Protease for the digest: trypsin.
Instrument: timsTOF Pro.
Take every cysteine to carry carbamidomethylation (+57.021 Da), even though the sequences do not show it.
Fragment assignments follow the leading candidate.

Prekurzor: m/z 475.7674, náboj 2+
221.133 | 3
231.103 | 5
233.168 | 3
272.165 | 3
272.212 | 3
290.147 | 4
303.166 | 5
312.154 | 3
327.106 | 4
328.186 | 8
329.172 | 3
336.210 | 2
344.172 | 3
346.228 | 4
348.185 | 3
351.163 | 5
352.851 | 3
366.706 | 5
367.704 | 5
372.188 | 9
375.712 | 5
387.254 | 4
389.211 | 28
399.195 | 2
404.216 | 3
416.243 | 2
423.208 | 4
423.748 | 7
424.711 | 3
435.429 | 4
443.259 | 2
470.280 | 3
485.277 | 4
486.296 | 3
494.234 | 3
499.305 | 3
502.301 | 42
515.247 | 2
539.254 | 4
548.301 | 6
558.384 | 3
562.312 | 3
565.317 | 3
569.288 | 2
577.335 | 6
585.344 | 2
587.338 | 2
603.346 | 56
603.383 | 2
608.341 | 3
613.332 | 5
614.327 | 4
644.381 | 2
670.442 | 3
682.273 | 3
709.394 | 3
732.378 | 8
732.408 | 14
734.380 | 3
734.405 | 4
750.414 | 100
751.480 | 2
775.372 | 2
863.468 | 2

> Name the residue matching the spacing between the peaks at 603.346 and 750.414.
A residue mass of 147.068, that of phenylalanine (F), matches the observed gap of 147.068.

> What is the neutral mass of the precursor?
Neutral mass: 949.520 Da; formula: (m/z − 1.00728) × 2.

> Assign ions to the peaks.
- y2, 290.147
- y3, 389.211
- y4, 502.301
- y5, 603.346
- y6, 750.414
- y6^2, 375.712
- b3, 348.185
- b5, 562.312
- y3-17, 372.188
- y4-17, 485.277
- y5-18, 585.344
- y6-18, 732.408
- y6-18^2, 366.706
- y7-17^2, 423.748
- internal LVD, 328.186

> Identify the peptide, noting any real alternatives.
1. SLFTLVDR - 0.98

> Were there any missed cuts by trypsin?
No, none.

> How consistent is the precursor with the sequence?
Computed m/z 475.7689, giving -3.2 ppm error.